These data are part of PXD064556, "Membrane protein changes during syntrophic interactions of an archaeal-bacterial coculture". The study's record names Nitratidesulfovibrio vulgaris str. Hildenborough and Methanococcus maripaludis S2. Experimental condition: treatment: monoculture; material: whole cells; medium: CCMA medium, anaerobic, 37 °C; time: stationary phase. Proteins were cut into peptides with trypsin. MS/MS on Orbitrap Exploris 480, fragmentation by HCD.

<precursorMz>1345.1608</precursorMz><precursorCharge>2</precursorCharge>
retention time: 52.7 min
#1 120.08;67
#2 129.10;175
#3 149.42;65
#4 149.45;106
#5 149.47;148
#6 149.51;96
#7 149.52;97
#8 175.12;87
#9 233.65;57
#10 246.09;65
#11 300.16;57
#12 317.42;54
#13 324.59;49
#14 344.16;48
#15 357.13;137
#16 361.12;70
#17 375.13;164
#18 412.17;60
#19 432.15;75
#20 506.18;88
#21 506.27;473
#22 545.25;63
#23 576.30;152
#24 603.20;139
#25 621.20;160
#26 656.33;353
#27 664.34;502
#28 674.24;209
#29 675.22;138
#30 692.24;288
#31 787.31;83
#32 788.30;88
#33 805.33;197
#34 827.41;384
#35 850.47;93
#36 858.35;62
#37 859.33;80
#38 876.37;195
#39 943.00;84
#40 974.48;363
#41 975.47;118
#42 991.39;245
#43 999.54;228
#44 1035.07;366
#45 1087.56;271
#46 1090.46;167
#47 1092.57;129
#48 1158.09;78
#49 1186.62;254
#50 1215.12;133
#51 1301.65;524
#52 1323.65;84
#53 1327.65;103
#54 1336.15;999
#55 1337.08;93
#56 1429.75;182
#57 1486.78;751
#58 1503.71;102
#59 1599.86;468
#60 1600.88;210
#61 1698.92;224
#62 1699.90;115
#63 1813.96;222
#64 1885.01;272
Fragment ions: {"120.08": "imm. F", "175.12": "y1", "246.09": "internal MN", "300.16": "internal DAL", "357.13": "b3-H2O", "361.12": "internal NMD", "375.13": "b3", "506.18": "b4", "506.27": "y4", "603.20": "b5-H2O", "621.20": "b5", "664.34": "y6", "674.24": "b6-H2O", "675.22": "b6-NH3", "692.24": "b6", "787.31": "b7-H2O", "788.30": "b7-NH3", "805.33": "b7", "827.41": "y7", "858.35": "b8-H2O", "859.33": "b8-NH3", "876.37": "b8", "943.00": "y17++", "974.48": "y8", "991.39": "b9", "999.54": "y18++", "1035.07": "y19++", "1087.56": "y9", "1090.46": "b10", "1092.57": "y20++", "1158.09": "y21++", "1186.62": "y10", "1215.12": "y22++", "1301.65": "y11", "1336.15": "parent-H2O++", "1429.75": "y12", "1486.78": "y13", "1503.71": "b14", "1599.86": "y14", "1698.92": "y15", "1813.96": "y16", "1885.01": "y17"}
Top hit: EMNMDALADVLGKDVLFYGTPSFR
Reliability: 99%
Mods: none
Monoisotopic mass: 2688.2928 Da
Precursor error: +5.3 ppm
Explained intensity: 80%
Bond coverage: 19 of 23
Residues the ladder does not order: E1-M2, G19-T20, P21-F23